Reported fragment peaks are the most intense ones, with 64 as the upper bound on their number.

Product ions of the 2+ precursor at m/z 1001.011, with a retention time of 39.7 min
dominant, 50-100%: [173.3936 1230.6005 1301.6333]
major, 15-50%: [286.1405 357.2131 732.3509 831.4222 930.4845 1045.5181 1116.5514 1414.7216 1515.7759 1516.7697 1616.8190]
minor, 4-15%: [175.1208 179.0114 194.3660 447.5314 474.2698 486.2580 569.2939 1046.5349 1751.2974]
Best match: LGDVTTLANADVVQ[Deamidated]EIADR
Chance of being right: 95%
Modifications: deamidation on Q14
Elemental formula: C84H141N23O33
Monoisotopic mass: 2000.0062 Da
Matched intensity: 79%
Bonds covered: 13 of 18
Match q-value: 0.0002
Taxon: Ferrimicrobium acidiphilum
Measured neutral mass: 2000.007 Da
Labelled peaks: y12 (1301.6333) | y11 (1230.6005) | y13 (1414.7216) | y15 (1616.8190) | y14 isotope (1516.7697) | y14 (1515.7759) | y10 (1116.5514) | y7 (831.4222) | y9 (1045.5181) | b3 (286.1405) | y8 (930.4845) | y6 (732.3509) | y4 (474.2698) | b5 (486.2580) | b6-H2O (569.2939) | y1 (175.1208)

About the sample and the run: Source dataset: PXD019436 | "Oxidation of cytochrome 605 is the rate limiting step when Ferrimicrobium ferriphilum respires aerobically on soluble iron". Origin (species): Ferrimicrobium acidiphilum DSM 19497. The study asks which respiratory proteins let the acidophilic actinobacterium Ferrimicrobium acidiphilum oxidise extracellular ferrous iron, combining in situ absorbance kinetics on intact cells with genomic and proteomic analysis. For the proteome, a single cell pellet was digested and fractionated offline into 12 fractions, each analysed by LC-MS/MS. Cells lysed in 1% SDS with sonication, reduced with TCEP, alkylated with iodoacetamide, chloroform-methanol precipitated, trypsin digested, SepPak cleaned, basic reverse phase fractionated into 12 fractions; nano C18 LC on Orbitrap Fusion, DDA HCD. The sample: run type: fraction series; strain: DSM 19497; material: cells; fraction: basic reverse phase fraction 07. Proteolysis: trypsin. How were the spectra acquired? On Orbitrap Fusion, using HCD.